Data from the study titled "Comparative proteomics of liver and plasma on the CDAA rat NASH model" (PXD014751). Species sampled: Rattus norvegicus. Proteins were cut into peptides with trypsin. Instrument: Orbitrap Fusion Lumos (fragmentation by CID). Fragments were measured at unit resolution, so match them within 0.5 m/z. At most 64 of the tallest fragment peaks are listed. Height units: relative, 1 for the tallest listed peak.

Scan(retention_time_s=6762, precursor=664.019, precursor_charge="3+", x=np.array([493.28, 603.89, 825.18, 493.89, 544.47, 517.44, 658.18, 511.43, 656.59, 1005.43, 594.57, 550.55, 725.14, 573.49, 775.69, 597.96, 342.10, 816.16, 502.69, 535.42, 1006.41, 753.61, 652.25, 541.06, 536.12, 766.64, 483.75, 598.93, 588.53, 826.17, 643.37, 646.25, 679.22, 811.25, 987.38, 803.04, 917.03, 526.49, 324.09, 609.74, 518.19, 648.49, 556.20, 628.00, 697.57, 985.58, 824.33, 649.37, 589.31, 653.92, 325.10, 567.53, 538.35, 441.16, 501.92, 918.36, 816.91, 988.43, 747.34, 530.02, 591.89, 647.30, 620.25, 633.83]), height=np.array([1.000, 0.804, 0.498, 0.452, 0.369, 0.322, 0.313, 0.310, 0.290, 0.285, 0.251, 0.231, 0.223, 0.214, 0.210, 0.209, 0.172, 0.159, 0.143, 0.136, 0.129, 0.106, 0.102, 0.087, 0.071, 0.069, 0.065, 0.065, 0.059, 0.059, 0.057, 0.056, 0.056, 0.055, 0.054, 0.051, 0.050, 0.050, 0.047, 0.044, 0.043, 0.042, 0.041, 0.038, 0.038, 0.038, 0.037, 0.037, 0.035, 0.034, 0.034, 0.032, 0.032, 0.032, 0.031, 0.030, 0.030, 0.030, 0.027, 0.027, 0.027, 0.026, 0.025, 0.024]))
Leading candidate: (tmt)-AVLK(tmt)DPNDHTVC(cam)Y
Confidence: high, 99%
Theoretical neutral mass: 1989.0395 Da
Intensity explained: 55%
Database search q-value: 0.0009
Protein match: NADH-cytochrome b5 reductase 3 (Cyb5r3, P20070)
Peptide ends: one end was not made by the enzyme
Order taken from the database: A1-D5, P6-D8
Fragment ions: [(342.10, "y2"), (441.16, "y3"), (493.28, "b5++ or y10+++"), (517.44, "b10+++"), (550.55, "b11+++"), (603.89, "b12+++"), (656.59, "b8++"), (658.18, "precursor-H2O+++"), (679.22, "y5"), (725.14, "b9++"), (775.69, "b10++"), (816.16, "b11-H2O++"), (825.18, "b11++"), (985.58, "b5"), (1005.43, "y8"), (1006.41, "y8 isotope")]